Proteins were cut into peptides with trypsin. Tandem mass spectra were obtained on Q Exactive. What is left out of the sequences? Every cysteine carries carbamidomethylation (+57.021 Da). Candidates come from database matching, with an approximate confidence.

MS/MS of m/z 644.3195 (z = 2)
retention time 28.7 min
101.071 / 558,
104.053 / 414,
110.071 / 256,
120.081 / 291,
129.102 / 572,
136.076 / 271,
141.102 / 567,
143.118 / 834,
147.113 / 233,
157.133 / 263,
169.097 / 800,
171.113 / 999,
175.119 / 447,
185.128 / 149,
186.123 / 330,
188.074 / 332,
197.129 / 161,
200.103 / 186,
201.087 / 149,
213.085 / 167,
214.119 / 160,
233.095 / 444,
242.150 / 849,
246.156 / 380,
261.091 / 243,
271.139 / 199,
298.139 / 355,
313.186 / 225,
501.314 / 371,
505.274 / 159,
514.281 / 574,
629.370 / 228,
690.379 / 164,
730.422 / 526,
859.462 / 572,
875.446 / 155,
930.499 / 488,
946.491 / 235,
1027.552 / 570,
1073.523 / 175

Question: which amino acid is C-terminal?
Arginine [R].

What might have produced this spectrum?
MEPAETQAAIAR
Reliability: firm, 99%

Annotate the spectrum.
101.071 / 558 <immonium Q>,
104.053 / 414 <immonium M>,
110.071 / 256 <?>,
120.081 / 291 <?>,
129.102 / 572 <?>,
136.076 / 271 <?>,
141.102 / 567 <?>,
143.118 / 834 <?>,
147.113 / 233 <?>,
157.133 / 263 <?>,
169.097 / 800 <?>,
171.113 / 999 <?>,
175.119 / 447 <y1>,
185.128 / 149 <?>,
186.123 / 330 <?>,
188.074 / 332 <?>,
197.129 / 161 <?>,
200.103 / 186 <?>,
201.087 / 149 <?>,
213.085 / 167 <?>,
214.119 / 160 <?>,
233.095 / 444 <a2>,
242.150 / 849 <?>,
246.156 / 380 <y2>,
261.091 / 243 <b2>,
271.139 / 199 <internal QAA>,
298.139 / 355 <internal EPA>,
313.186 / 225 <?>,
501.314 / 371 <y5>,
505.274 / 159 <y10-H2O++>,
514.281 / 574 <y10++>,
629.370 / 228 <y6>,
690.379 / 164 <?>,
730.422 / 526 <y7>,
859.462 / 572 <y8>,
875.446 / 155 <?>,
930.499 / 488 <y9>,
946.491 / 235 <?>,
1027.552 / 570 <y10>,
1073.523 / 175 <?>

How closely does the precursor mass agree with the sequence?
Theory gives m/z 644.3217; the error is then -3.4 ppm.